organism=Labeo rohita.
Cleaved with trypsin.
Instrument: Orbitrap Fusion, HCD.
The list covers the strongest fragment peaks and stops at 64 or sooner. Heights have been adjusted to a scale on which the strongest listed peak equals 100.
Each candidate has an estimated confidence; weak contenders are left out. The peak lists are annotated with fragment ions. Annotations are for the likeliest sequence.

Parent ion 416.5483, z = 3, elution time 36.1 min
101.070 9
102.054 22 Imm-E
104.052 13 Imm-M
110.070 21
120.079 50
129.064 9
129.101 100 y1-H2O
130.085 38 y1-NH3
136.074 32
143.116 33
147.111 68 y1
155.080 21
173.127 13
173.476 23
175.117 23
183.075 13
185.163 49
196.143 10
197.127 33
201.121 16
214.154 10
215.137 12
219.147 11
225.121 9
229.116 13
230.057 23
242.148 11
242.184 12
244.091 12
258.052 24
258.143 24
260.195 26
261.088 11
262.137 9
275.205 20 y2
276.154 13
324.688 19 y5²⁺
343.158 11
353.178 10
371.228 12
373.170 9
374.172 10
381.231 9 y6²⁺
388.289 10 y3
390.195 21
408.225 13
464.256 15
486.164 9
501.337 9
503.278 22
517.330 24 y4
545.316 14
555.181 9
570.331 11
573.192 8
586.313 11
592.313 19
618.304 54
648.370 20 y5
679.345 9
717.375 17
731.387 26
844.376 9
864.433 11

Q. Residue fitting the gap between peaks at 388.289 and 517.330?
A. Gap: 129.041 | Match: glutamate (E) | Residue mass: 129.043

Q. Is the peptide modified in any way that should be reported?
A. None to report.

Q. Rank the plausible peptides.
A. NNEELMEIKK (prob. 98%)

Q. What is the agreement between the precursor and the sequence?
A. The deviation from the calculated m/z of 416.5482 is +0.3 ppm.

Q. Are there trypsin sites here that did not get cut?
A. The number of missed sites is 1: after K9.

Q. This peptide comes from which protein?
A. Annexin (ROHU_034122, A0A498L6W7), residues 135 to 144.

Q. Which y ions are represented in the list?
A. y1, y2, y3, y4, y5 and y6.